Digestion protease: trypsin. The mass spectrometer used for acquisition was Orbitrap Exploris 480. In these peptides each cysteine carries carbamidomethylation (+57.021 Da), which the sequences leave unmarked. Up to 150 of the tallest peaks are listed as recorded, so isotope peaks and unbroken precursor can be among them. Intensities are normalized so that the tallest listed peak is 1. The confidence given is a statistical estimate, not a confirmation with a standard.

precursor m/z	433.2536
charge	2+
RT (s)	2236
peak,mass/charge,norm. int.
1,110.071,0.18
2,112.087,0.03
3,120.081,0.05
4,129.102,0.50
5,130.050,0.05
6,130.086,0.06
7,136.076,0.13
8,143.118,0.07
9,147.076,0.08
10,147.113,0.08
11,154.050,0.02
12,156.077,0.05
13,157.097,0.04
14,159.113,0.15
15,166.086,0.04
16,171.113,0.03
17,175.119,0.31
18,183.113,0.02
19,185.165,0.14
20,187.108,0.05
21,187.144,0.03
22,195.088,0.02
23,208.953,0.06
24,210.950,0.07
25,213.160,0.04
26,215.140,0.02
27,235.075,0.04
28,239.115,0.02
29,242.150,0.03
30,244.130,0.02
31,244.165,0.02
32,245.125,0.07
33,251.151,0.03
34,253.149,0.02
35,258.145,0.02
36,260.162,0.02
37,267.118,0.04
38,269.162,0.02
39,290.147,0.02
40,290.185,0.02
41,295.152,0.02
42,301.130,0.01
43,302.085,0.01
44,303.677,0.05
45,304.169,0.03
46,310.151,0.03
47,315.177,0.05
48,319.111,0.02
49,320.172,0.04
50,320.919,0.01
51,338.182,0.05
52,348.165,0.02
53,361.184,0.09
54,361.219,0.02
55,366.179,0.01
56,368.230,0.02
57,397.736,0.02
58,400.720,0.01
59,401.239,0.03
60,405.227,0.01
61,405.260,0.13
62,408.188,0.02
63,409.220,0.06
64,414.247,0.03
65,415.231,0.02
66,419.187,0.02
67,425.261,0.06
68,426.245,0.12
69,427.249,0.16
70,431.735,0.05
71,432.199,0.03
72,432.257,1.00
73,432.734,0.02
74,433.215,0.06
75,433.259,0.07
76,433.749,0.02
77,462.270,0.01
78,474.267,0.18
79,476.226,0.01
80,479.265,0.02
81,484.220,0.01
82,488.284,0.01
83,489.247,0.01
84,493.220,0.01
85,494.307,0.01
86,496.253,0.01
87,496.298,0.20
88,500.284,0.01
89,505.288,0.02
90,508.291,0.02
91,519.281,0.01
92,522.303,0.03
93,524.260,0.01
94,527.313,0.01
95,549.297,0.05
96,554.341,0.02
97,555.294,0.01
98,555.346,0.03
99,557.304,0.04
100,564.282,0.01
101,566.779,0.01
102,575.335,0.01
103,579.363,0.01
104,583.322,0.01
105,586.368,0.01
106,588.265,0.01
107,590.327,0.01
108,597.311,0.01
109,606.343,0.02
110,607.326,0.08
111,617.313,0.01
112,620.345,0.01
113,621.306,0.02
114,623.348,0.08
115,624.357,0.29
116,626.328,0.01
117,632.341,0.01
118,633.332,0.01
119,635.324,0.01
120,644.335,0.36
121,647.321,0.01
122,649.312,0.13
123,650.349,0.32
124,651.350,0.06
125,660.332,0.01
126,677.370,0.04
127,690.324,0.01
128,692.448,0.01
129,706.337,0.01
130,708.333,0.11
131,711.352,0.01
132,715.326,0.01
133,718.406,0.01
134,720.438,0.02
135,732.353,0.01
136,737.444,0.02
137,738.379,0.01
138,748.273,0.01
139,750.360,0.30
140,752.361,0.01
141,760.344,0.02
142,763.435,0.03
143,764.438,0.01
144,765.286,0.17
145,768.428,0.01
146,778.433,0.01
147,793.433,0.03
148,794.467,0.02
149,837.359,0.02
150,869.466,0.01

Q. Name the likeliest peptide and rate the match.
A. AGIQAIHR
Confidence in the match: confident, 99%
Other contenders: -

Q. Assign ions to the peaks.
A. 175.119 y(1); 624.357 y(5); 496.298 y(4); 110.071 imm. H; 607.326 y(5)-NH3; 425.261 y(3); 112.087 imm. R-NH3; 242.150 b(3); 304.169 y(5)-NH3++; 737.444 y(6); 794.467 y(7); 397.736 y(7)++; 295.152 y(2)-NH3
Looks chimeric with: GVSM[Oxidation]IADR, 2+, precursor 432.72. Ions: 157.097 b(2); 244.130 b(3); 290.147 y(2); 361.184 y(3); 474.267 y(4); 621.306 y(5); 708.333 y(6)